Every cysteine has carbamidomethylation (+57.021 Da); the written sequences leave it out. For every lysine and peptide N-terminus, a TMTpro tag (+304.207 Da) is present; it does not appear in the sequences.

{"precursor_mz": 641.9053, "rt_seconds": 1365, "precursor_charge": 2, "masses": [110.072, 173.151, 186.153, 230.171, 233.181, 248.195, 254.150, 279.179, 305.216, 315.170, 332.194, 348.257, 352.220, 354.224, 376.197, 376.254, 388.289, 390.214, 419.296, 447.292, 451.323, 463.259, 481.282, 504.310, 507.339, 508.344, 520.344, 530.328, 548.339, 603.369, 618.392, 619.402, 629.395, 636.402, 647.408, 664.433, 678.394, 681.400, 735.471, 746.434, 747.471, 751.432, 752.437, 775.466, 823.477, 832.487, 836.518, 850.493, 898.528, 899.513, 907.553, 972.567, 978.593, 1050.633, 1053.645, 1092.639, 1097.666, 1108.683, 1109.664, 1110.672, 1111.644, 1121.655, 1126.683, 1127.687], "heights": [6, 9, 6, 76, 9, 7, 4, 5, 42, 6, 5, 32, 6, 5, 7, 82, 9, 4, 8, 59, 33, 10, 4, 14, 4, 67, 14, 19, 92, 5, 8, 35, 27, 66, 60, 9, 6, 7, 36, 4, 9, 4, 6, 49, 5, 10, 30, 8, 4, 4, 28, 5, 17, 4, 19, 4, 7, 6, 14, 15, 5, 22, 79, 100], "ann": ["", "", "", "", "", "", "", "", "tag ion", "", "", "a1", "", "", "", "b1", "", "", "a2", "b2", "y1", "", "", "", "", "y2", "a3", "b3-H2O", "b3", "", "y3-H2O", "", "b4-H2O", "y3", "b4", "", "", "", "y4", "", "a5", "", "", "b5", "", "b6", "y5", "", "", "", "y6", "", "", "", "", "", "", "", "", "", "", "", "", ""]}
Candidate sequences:
1) AATVQGK (99%)
Modifications: only the fixed ones | Mass error: +4.6 ppm | Intensity explained: 57% | Measured neutral mass: 1281.796 Da | Stretches of unproven order: none

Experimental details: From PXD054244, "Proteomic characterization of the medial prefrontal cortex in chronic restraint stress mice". The sample derives from Mus musculus. The protease used was trypsin. Run on Orbitrap Fusion Lumos.